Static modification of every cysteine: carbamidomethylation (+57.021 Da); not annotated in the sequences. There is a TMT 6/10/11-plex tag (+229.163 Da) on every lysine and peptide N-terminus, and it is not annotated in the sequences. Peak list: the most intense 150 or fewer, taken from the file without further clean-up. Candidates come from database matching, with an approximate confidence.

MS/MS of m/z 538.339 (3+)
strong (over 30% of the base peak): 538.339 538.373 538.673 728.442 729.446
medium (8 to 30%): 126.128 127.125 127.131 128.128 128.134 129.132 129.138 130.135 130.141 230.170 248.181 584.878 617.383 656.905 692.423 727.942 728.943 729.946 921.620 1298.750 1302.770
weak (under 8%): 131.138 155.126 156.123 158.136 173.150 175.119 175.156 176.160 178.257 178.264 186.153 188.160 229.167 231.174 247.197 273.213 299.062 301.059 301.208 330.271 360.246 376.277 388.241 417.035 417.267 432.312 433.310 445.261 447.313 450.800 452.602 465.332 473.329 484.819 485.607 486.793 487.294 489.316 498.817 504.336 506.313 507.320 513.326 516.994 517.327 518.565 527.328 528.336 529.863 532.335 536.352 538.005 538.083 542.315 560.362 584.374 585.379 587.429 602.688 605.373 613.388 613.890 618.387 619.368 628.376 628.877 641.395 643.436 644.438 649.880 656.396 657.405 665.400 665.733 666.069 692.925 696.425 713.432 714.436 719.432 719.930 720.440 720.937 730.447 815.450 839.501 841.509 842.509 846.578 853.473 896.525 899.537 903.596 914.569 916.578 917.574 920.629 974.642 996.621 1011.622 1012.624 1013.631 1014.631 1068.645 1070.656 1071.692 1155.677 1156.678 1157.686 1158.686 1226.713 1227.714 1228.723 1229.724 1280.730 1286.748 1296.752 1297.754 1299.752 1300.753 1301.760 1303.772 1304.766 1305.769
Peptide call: ASGPPKGPSK (confident, 99%)
Modifications: only the fixed ones
Calculated monoisotopic mass: 1611.9917 Da
Peaks accounted for:
126.128: reporter
127.125: reporter
127.131: reporter
128.128: reporter
128.134: reporter
129.132: reporter
129.138: reporter
130.135: reporter
130.141: reporter
131.138: reporter
230.170: tag ion
231.174: tag ion 13C
273.213: a1
301.208: b1
360.246: a2
376.277: y1
388.241: b2
417.267: a3
445.261: b3
498.817: b6++
527.328: b7++
532.335: p-H2O+++
536.352: y6++
538.339: p+++
538.673: p+++ 13C
542.315: b4
560.362: y3
584.878: y7++
585.379: y7++ 13C
613.388: y8++
613.890: y8++ 13C
617.383: y4
618.387: y4 13C
619.368: b9++
656.905: y9++
657.405: y9++ 13C
696.425: int(PKGPS)
974.642: y5
996.621: b6
1071.692: y6

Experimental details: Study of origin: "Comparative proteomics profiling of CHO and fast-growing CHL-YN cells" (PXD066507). Biological source: Cricetulus griseus. Digestion protease: trypsin. The fragmentation method was HCD, and the measurements were made on Orbitrap Fusion Lumos.